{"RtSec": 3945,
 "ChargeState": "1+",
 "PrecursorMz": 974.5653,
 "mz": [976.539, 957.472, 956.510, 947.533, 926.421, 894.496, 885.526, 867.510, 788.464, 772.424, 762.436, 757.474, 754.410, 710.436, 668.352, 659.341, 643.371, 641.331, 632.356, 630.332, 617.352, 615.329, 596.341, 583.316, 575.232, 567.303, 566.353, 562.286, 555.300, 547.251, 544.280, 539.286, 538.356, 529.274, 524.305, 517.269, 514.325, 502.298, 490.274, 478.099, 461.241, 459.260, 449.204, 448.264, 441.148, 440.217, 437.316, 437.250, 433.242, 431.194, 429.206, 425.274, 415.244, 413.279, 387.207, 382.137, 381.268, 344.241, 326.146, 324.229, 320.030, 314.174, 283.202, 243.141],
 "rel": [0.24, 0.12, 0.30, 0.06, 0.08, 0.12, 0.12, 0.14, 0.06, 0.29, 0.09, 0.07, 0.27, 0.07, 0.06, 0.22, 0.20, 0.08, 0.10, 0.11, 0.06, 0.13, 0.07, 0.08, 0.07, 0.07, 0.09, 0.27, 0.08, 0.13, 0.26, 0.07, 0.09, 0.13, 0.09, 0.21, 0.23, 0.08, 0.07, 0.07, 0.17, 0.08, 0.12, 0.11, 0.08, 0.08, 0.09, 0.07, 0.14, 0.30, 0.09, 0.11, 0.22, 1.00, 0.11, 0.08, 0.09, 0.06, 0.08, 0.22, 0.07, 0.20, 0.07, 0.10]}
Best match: IEAFTPLLA
Certainty: almost certain
Modified residues: none; Theoretical neutral mass: 973.5484 Da; Precursor error: +9.8 ppm; Cleavages seen: 7 of 8; Species: Homo sapiens; Observed mass: 973.558 Da
Peak annotations: y4 413.279, y5 514.325, b2 243.141, b3 314.174, b4 461.241, b5 562.286, b6 659.341, b7 772.424, b8 885.526, y6-H2O 643.371, b5-H2O 544.280, b6-H2O 641.331, b7-H2O 754.410, b8-H2O 867.510, a4 433.242, int PLL 324.229, int TPLL 425.274, int EAFT 449.204, int FTPL 459.260

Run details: organism=Homo sapiens. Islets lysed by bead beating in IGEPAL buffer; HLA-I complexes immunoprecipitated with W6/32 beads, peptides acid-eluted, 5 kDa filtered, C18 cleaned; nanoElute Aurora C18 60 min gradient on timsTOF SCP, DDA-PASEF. Protease: none. Instrument = timsTOF SCP.